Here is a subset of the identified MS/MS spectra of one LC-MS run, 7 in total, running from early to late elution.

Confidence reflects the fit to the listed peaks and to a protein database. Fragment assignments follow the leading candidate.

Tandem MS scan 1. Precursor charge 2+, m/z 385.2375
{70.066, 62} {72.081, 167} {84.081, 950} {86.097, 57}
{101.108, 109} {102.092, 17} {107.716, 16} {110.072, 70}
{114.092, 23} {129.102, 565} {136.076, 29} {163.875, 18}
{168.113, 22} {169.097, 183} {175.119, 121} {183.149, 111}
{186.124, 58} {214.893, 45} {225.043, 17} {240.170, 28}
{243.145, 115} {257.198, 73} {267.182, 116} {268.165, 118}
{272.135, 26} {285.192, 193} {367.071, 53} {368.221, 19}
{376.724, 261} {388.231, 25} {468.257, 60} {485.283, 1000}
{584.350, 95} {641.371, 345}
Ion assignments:
175.119 → y1 +R
388.231 → y3 +VN
485.283 → y4 +P
243.145 → y4^2
584.350 → y5 +V
641.371 → y6 +G
186.124 → b2 +KG
285.192 → b3 +V
272.135 → y2-NH3
468.257 → y4-NH3
168.113 → b2-H2O
169.097 → b2-NH3
267.182 → b3-H2O
268.165 → b3-NH3
101.108 → a1
257.198 → a3
376.724 → prec-NH3^2
70.066 → Imm-P
72.081 → Imm-V
84.081 → Imm-K-NH3
Candidates:
#1 KGVPVNR, 99%

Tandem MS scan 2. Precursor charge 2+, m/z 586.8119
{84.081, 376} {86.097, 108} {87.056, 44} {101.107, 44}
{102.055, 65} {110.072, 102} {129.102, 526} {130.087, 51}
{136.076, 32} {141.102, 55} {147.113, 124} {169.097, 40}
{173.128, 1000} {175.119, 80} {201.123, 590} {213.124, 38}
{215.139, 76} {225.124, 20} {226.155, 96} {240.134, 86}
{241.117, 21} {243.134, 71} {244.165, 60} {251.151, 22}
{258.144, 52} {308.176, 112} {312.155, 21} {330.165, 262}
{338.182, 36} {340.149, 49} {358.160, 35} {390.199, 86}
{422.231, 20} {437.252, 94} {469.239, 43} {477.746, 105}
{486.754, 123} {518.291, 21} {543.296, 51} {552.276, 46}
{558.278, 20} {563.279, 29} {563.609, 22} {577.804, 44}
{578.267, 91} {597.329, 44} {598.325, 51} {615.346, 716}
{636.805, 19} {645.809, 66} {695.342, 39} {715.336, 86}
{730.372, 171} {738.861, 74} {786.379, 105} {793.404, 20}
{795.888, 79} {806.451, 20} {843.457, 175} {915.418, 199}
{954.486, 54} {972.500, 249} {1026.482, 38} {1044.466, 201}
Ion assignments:
147.113 → y1 +K
390.199 → y3 +NE
518.291 → y4 +K
615.346 → y5 +P
308.176 → y5^2
730.372 → y6 +D
843.457 → y7 +L
422.231 → y7^2
972.500 → y8 +E
486.754 → y8^2
543.296 → y9^2 +L
201.123 → b2 +SL
330.165 → b3 +E
558.278 → b5 +LD
129.102 → y1-H2O
130.087 → y1-NH3
258.144 → y2-H2O
597.329 → y5-H2O
598.325 → y5-NH3
954.486 → y8-H2O
477.746 → y8-H2O^2
312.155 → b3-H2O
173.128 → a2
577.804 → prec-H2O^2
215.139 → int LE-CO
225.124 → int LE-H2O
226.155 → int PK
243.134 → int LE
340.149 → int ELD-H2O
358.160 → int ELD
469.239 → int PKNE
84.081 → Imm-K-NH3
86.097 → Imm-L/I
87.056 → Imm-N
101.107 → Imm-K
102.055 → Imm-E
Candidates:
#1 SLELDPKNEK, 99%

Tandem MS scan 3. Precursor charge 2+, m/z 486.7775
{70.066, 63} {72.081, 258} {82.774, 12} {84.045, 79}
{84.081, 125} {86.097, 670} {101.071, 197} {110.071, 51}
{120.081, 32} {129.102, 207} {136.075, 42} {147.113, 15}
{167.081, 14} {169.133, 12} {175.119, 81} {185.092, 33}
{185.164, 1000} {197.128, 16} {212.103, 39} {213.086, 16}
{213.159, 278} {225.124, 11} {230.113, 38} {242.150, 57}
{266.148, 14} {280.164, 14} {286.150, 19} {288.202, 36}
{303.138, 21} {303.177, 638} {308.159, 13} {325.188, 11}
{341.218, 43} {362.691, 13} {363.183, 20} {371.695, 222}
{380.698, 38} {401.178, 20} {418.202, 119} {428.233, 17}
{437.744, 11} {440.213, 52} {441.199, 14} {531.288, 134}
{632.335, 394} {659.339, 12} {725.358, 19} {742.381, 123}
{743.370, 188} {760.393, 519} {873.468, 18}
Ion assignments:
175.119 → y1 +R
303.177 → y2 +Q
418.202 → y3 +D
531.288 → y4 +L
266.148 → y4^2
632.335 → y5 +T
760.393 → y6 +Q
380.698 → y6^2
213.159 → b2 +VI
341.218 → b3 +Q
286.150 → y2-NH3
401.178 → y3-NH3
308.159 → y5-NH3^2
742.381 → y6-H2O
743.370 → y6-NH3
371.695 → y6-H2O^2
428.233 → y7-H2O^2
185.164 → a2
212.103 → int QT-H2O
230.113 → int QT
242.150 → int IQ
72.081 → Imm-V
84.045 → Imm-Q-NH3
86.097 → Imm-L/I
101.071 → Imm-Q
Candidates:
#1 VIQTLDQR, 99%

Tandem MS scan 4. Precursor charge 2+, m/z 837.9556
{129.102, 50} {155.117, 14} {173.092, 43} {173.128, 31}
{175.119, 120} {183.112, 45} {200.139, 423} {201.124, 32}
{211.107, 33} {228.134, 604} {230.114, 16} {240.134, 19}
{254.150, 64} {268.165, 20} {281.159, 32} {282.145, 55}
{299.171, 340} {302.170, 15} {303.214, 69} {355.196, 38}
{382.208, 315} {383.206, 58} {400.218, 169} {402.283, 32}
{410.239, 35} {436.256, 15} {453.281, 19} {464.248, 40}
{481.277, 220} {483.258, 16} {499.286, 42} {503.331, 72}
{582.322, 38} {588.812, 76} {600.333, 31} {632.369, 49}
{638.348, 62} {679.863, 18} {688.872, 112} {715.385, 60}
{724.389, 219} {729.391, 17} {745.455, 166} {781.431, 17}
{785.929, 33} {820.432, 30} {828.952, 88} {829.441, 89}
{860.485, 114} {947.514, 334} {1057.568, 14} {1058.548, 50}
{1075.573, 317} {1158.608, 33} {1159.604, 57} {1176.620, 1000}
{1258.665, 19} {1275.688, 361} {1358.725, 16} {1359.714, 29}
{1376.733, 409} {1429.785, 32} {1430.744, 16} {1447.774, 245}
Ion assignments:
175.119 → y1 +R
303.214 → y2 +K
402.283 → y3 +V
503.331 → y4 +T
632.369 → y5 +E
745.455 → y6 +L
860.485 → y7 +D
947.514 → y8 +S
1075.573 → y9 +Q
1176.620 → y10 +T
588.812 → y10^2
1275.688 → y11 +V
638.348 → y11^2
1376.733 → y12 +T
688.872 → y12^2
1447.774 → y13 +A
724.389 → y13^2
228.134 → b2 +NL
299.171 → b3 +A
400.218 → b4 +T
499.286 → b5 +V
600.333 → b6 +T
1057.568 → y9-H2O
1058.548 → y9-NH3
1158.608 → y10-H2O
1159.604 → y10-NH3
1258.665 → y11-NH3
1358.725 → y12-H2O
1359.714 → y12-NH3
679.863 → y12-H2O^2
1430.744 → y13-NH3
715.385 → y13-H2O^2
211.107 → b2-NH3
281.159 → b3-H2O
282.145 → b3-NH3
382.208 → b4-H2O
481.277 → b5-H2O
582.322 → b6-H2O
200.139 → a2
828.952 → prec-H2O^2
829.441 → prec-NH3^2
173.092 → int AT
173.128 → int TV-CO
183.112 → int TV-H2O
201.124 → int TV
230.114 → int TQ
302.170 → int TVT
Candidates:
#1 NLATVTQSDLETVKR, 99%

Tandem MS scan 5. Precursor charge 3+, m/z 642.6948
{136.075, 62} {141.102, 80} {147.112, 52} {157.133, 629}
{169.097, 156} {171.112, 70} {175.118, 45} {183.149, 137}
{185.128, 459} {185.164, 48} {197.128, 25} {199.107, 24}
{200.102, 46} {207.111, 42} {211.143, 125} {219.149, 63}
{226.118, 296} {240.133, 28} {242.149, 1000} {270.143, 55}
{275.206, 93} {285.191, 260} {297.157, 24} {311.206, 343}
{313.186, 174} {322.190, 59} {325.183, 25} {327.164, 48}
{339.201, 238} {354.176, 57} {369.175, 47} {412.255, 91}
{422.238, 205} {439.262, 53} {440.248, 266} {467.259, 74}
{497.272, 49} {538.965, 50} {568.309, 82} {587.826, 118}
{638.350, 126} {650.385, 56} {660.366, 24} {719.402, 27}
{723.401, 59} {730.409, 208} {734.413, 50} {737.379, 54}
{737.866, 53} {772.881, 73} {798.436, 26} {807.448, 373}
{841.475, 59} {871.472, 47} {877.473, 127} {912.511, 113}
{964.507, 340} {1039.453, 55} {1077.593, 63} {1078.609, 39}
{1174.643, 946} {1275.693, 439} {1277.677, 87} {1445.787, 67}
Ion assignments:
147.112 → y1 +K
275.206 → y2 +K
322.190 → y6^2
730.409 → y7 +S
877.473 → y8 +F
964.507 → y9 +S
1077.593 → y10 +I
1174.643 → y11 +P
587.826 → y11^2
1275.693 → y12 +T
638.350 → y12^2
1445.787 → y14 +GI
723.401 → y14^2
807.448 → y16^2 +PA
871.472 → y18^2 +GA
185.128 → b2 +AL
242.149 → b3 +G
313.186 → b4 +A
798.436 → y16-H2O^2
734.413 → b9-H2O
157.133 → a2
285.191 → a4
141.102 → int AP-CO
169.097 → int AP
171.112 → int LG
183.149 → int PI-CO
199.107 → int TP
211.143 → int PI
226.118 → int GAP
240.133 → int APA
297.157 → int GAPA
327.164 → int SPAA
339.201 → int LGAP
369.175 → int PAAE
440.248 → int PAGIT
497.272 → int PAAEK
Candidates:
#1 ALGAPAGITPISFSPAAEKK, 99%

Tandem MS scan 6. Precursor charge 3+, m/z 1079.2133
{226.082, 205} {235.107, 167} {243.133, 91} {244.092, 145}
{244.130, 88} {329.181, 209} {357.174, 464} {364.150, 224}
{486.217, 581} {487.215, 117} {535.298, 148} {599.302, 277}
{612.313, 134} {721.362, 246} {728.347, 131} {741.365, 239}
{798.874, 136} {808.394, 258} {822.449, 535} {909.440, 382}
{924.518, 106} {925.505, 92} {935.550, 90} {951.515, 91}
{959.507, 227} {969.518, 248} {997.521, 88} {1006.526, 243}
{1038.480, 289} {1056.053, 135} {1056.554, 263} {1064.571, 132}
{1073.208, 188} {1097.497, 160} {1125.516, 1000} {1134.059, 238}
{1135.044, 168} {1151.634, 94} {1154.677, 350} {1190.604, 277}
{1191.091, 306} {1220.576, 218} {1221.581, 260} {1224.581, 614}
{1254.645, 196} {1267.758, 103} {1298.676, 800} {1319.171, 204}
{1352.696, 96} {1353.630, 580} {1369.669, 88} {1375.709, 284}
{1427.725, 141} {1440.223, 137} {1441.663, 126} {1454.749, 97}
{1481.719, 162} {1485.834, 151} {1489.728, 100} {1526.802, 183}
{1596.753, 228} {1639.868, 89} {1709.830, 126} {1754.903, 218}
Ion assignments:
535.298 → y4
721.362 → y6 +GE
808.394 → y7 +S
909.440 → y8 +T
1038.480 → y9 +E
1125.516 → y10 +S
1224.581 → y11 +V
1353.630 → y12 +E
1481.719 → y13 +K
741.365 → y13^2
1596.753 → y14 +D
798.874 → y14^2
1709.830 → y15 +L
1134.059 → y20^2
1190.604 → y21^2 +L
1254.645 → y22^2 +K
1319.171 → y23^2 +E
1375.709 → y24^2 +L
1440.223 → y25^2 +E
244.092 → b2 +(+42.01)-SN
357.174 → b3 +L
486.217 → b4 +E
599.302 → b5 +L
728.347 → b6 +E
969.518 → b8 +KL
1056.554 → b9 +S
1298.676 → b11 +LE
1427.725 → b12 +E
1526.802 → b13 +V
1639.868 → b14 +L
1754.903 → b15 +D
1006.526 → b17^2 +KE
1056.053 → b18^2 +V
226.082 → b2-H2O
951.515 → b8-H2O
1151.634 → b10-H2O
997.521 → b17-H2O^2
329.181 → a3
1073.208 → prec-H2O^3
243.133 → int LE
244.130 → int DK
Candidates:
#1 (+42.01)-SNLELEKLSLEEVLDKEVSETSGEFVNR, 99%

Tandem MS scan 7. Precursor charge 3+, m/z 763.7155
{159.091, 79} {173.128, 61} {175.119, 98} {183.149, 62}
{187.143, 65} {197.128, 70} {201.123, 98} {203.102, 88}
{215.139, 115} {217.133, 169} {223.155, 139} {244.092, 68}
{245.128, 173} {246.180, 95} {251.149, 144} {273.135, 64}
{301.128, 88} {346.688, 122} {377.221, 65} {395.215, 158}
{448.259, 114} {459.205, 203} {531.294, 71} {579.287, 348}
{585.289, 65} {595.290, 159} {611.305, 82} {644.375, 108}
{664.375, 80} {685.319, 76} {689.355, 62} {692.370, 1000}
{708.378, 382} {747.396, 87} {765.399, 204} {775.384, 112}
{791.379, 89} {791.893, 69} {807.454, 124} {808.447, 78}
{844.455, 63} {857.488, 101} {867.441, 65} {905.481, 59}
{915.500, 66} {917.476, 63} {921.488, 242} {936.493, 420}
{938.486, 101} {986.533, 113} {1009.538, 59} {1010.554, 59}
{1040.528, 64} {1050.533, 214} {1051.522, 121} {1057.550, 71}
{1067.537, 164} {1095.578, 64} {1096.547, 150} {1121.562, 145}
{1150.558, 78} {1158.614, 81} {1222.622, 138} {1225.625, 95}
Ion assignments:
246.180 → y2 +VK
377.221 → y3 +M
448.259 → y4 +A
595.290 → y5 +M(+15.99)
708.378 → y6 +I
807.454 → y7 +V
921.488 → y8 +N
1050.533 → y9 +E
1121.562 → y10 +A
1222.622 → y11 +T
251.149 → b2 +HI
579.287 → b5 +AQE
692.370 → b6 +L
346.688 → b6^2
395.215 → b7^2 +P
936.493 → b8 +F
1067.537 → b9 +M
791.379 → b14^2
531.294 → y5-CH4SO
644.375 → y6-CH4SO
857.488 → y8-CH4SO
986.533 → y9-CH4SO
1158.614 → y11-CH4SO
1150.558 → b10-H2O
611.305 → b11-H2O^2
223.155 → a2
664.375 → a6
217.133 → int PF-CO
244.092 → int EN
245.128 → int PF
Candidates:
#1 HIAQELPFMTAENVIM(+15.99)AMVK, 90%

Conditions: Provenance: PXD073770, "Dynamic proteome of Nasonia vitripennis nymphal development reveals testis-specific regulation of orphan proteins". Sample source (organism): Nasonia vitripennis. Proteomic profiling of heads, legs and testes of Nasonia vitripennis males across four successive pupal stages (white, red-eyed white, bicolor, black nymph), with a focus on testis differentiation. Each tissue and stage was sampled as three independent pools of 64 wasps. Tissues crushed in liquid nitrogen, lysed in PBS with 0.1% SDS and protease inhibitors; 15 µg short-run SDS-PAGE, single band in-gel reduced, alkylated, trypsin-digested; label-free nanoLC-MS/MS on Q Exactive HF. Digestion of the proteins employed trypsin. Mass spectrometer used: Q Exactive HF.